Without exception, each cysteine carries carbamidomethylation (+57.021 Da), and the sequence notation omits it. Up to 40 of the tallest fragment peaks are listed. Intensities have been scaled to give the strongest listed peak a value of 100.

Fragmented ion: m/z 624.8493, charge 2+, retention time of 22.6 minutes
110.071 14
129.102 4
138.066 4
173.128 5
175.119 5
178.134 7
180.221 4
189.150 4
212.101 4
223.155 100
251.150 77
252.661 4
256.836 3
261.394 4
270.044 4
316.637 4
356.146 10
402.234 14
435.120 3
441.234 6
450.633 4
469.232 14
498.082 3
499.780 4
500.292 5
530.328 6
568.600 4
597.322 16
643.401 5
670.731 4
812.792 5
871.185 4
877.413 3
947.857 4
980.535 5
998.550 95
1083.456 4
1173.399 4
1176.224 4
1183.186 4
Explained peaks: 110.071 immonium H, 129.102 y1-H2O, 223.155 a2, 251.150 b2, 356.146 int(PEE), 402.234 y4, 469.232 int(IPEE), 499.780 y9 2+, 530.328 y5, 597.322 int(PEELK), 980.535 y9-H2O, 998.550 y9
Putative peptide: HIPEELKPTGK
Confidence: 0.90
Could also be: none found
Mods: none
Elemental formula: C56H93N15O17
Precursor error: -2.7 ppm
Share of listed intensity explained: 75%
Bonds covered: 3 of 10
Residues the ladder does not order: H1-I2, P3-L6, P8-K11

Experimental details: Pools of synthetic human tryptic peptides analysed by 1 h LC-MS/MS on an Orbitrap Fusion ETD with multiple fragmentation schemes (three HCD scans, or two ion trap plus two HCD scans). Dissociation method: HCD. Material: synthetic peptides.